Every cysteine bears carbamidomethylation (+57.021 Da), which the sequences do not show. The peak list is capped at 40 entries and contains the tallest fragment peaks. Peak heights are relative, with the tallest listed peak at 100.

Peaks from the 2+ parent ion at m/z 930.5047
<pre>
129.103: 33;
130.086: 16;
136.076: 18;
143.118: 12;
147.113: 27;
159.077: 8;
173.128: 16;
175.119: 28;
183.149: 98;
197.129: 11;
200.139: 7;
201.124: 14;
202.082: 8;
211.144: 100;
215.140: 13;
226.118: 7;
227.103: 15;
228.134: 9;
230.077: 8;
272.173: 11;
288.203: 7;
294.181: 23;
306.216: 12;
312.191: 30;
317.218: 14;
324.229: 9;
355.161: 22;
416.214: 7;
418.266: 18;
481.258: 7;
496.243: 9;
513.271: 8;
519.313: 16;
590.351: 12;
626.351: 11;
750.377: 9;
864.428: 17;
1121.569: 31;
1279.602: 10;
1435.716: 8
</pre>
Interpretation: LPLTSNLGTVNCATTGIK [99%]
Molecular formula: C79H138N22O27S
Bond coverage: 12 of 17
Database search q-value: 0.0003
Precursor neutral mass: 1858.995 Da
Termini: one end was not made by the enzyme
Stretches of unproven order: L1-P2, S5-N6, G8-V10, G16-I17
Peaks accounted for:
<pre>
129.103: 33 "y1-H2O";
130.086: 16 "y1-NH3";
136.076: 18 "unassigned";
143.118: 12 "unassigned";
147.113: 27 "y1";
159.077: 8 "internal GT";
173.128: 16 "internal TV-CO";
175.119: 28 "unassigned";
183.149: 98 "a2";
197.129: 11 "internal LT-H2O";
200.139: 7 "internal NL-CO";
201.124: 14 "internal TV";
202.082: 8 "internal SN";
211.144: 100 "b2";
215.140: 13 "internal LT";
226.118: 7 "unassigned";
227.103: 15 "unassigned";
228.134: 9 "internal NL";
230.077: 8 "unassigned";
272.173: 11 "unassigned";
288.203: 7 "unassigned";
294.181: 23 "internal PLT-H2O";
306.216: 12 "b3-H2O";
312.191: 30 "internal PLT";
317.218: 14 "y3";
324.229: 9 "b3";
355.161: 22 "unassigned";
416.214: 7 "internal LTSN";
418.266: 18 "y4";
481.258: 7 "unassigned";
496.243: 9 "unassigned";
513.271: 8 "unassigned";
519.313: 16 "y5";
590.351: 12 "y6";
626.351: 11 "b6";
750.377: 9 "y7";
864.428: 17 "y8";
1121.569: 31 "y11";
1279.602: 10 "unassigned";
1435.716: 8 "y14"
</pre>

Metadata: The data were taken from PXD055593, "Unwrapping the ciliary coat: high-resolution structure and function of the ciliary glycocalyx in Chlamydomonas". The sample was obtained from Chlamydomonas reinhardtii. Sample details: strain: M32; genotype: wild type; material: isolated cilia. Peptides were produced with trypsin as the protease. Fragmentation: HCD; instrument: Q Exactive HF.